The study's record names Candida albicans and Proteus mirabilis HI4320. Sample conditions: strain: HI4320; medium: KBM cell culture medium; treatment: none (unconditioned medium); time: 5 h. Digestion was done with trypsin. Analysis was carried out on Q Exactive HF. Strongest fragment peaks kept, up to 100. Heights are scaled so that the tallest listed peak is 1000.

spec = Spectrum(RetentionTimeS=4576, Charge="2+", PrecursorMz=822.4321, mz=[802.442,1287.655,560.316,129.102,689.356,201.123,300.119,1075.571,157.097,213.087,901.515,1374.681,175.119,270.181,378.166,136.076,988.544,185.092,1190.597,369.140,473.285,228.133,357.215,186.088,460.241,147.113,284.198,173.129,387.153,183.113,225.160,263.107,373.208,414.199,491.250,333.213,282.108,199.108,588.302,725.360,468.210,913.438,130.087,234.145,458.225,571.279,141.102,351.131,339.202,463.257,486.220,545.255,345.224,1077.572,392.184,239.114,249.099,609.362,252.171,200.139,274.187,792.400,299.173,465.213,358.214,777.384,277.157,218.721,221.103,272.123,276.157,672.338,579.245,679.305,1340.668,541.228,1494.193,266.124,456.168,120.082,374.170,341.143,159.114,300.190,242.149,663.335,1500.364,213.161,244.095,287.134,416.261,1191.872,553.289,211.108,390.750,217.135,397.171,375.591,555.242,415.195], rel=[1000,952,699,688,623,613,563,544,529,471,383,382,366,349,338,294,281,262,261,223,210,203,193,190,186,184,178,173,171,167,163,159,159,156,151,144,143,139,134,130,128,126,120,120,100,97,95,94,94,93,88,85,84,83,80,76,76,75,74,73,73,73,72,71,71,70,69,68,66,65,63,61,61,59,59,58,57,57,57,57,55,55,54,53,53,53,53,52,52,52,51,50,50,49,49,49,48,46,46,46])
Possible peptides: {"GVISPDSSVLESGAAVR": "99%"}
PTMs: none
Chemical formula: C69H118N20O26
Monoisotopic mass: 1642.8526 Da
Precursor mass error: -1.8 ppm
Cleavages seen: 15 of 16
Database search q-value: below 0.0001
From protein: tRNA/rRNA methyltransferase (PMI0401, B4EUY2)
Residues: 246-262
Observed mass: 1642.850 Da
Fragment ions: 175.119 [y(1)]; 274.187 [y(2)]; 345.224 [y(3)]; 416.261 [y(4)]; 473.285 [y(5)]; 560.316 [y(6)]; 689.356 [y(7)]; 802.442 [y(8)]; 901.515 [y(9)]; 988.544 [y(10)]; 1075.571 [y(11)]; 1190.597 [y(12)]; 1287.655 [y(13)]; 1374.681 [y(14)]; 157.097 [b(2)]; 270.181 [b(3)]; 357.215 [b(4)]; 672.338 [y(7)-17]; 252.171 [b(3)-18]; 339.202 [b(4)-18]; 129.102 [a(2)]; 173.129 [IS-28 internal]; 183.113 [IS-18 internal]; 185.092 [SP internal]; 201.123 [IS internal]; 213.087 [PD internal]; 213.161 [VI internal]; 242.149 [AAV internal]; 282.108 [SPD-18 internal]; 287.134 [SGAA internal]; 299.173 [GAAV internal]; 300.119 [SPD internal]; 300.190 [VIS internal]; 387.153 [SPDS internal]; 486.220 [PDSSV internal]